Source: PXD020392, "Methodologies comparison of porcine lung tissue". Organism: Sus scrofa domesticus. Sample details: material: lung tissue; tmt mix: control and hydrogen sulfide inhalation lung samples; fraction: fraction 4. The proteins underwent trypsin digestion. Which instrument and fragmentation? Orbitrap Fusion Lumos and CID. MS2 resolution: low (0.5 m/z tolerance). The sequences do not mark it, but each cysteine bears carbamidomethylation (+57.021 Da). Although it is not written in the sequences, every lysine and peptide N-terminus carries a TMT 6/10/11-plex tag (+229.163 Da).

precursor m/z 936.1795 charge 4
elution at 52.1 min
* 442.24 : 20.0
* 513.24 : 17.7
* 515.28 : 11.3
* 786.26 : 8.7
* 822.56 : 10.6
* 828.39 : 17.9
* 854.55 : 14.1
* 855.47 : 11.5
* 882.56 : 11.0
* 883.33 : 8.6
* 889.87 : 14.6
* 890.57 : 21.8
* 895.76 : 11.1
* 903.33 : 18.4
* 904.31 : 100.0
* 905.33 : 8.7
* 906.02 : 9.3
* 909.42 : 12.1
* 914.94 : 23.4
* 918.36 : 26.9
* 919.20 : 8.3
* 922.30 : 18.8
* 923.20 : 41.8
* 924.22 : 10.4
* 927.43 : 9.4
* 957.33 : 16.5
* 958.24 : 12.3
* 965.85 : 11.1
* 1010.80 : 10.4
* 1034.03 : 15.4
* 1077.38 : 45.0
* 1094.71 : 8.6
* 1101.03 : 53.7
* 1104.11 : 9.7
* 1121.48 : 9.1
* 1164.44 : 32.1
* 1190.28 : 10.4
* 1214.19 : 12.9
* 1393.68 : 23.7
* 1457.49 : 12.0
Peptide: GPPPEEEEEEEEEEEEEATKEDAEAPGIR, probability 60% or none of these, probability 40%
Fragment annotation:
  442.24 y4
  513.24 y5
  828.39 y8
  957.33 y9
  1164.44 b18++
  1457.49 b21++
  958.24 y9 isotope